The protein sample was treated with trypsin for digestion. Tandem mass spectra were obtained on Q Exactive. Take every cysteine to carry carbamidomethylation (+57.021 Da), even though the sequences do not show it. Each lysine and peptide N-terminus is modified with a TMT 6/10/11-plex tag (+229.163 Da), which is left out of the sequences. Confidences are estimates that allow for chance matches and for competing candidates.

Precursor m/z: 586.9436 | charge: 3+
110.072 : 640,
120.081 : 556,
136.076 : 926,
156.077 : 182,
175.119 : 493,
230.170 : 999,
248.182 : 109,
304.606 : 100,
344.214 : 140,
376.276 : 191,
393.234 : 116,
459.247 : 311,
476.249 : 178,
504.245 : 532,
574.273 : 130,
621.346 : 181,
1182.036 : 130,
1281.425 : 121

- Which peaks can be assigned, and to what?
  y1	175.12
y3	459.25
y4	574.27
b1	344.21
b2	504.25
a2	476.25
immonium H	110.07
immonium F	120.08
immonium Y	136.08
whole tag	230.17

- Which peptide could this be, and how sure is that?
  NCYQNYLDFHR
Match confidence: confident
Close rivals: none close

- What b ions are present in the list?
  b1 and b2.

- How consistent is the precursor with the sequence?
  The m/z should be 586.9455 in theory, so the error is -3.2 ppm.

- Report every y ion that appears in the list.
  y1, y3 and y4.